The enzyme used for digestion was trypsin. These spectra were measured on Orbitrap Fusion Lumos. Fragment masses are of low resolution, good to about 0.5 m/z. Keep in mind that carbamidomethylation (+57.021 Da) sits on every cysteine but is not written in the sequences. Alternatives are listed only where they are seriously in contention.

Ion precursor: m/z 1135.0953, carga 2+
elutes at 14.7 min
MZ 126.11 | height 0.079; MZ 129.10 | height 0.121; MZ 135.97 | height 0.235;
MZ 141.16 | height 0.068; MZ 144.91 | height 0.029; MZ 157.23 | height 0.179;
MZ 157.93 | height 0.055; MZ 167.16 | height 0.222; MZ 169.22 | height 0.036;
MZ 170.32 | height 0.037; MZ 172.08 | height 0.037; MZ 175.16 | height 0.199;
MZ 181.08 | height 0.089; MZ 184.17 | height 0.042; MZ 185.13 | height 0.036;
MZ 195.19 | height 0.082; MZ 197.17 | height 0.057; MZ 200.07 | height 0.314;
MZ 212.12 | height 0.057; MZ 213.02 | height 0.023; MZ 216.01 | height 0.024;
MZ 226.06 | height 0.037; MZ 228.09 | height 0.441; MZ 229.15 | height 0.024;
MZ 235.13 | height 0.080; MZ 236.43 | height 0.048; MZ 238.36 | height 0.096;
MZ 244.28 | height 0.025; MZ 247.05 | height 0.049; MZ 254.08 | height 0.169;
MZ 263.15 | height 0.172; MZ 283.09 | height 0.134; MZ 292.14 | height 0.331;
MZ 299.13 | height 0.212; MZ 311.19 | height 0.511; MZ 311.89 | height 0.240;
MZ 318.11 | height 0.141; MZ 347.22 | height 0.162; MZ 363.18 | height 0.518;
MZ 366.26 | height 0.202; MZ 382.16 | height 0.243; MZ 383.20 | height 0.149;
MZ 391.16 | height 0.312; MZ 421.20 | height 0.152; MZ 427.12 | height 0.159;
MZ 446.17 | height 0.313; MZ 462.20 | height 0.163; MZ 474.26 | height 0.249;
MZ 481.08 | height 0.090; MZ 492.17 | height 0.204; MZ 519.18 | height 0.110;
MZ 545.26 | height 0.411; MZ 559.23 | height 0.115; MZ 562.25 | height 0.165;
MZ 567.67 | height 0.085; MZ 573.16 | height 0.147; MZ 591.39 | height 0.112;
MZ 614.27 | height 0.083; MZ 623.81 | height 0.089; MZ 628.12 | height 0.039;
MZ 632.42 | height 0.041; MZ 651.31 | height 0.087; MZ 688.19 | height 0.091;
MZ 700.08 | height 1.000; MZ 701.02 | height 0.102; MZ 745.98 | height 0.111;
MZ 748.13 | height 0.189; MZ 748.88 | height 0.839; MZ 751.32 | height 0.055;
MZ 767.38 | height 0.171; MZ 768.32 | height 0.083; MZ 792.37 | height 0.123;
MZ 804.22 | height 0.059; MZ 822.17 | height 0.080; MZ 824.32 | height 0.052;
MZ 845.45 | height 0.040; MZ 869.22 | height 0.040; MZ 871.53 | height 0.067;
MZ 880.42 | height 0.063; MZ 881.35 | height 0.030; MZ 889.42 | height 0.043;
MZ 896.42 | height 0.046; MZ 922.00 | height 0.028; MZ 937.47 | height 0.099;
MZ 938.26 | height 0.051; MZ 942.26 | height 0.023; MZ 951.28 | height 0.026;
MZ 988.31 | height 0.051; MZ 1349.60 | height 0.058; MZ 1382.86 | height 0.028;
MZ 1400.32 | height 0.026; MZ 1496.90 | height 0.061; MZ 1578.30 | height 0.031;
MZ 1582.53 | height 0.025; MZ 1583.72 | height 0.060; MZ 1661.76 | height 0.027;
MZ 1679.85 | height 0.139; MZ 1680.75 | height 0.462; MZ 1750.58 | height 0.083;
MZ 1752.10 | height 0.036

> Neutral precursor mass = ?
2268.176 Da, the result of (m/z minus 1.00728) times 2.

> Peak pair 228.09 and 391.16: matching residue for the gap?
The distance between the peaks is 163.07, which fits the residue mass of tyrosine (Y), 163.06.

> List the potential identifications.
- GAVYQAPSPPPAPVGLGSMAVFR: very high

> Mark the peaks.
  129.10 b(2)
  135.97 imm. Y
  175.16 y(1)
  200.07 a(3)
  228.09 b(3)
  363.18 a(4)
  391.16 b(4)
  421.20 y(3)
  474.26 y(4)-H2O
  492.17 y(4)
  519.18 b(5)
  562.25 a(6)
  573.16 b(6)-NH3
  651.31 y(13) 2+
  700.08 y(14) 2+
  748.88 y(15) 2+
  767.38 y(7)
  768.32 y(7) 13C
  792.37 y(16) 2+
  871.53 b(9)
  880.42 y(8)
  881.35 y(8) 13C
  937.47 y(9)
  951.28 b(10)-NH3
  1661.76 y(17)-H2O
  1679.85 y(17)

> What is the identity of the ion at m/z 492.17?
m/z 492.17 is due to y(4), that is, the last 4 residues (AVFR), charge 1+.

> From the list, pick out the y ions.
y1, y3, y4, y7, y8, y9, y13, y14, y15, y16 and y17.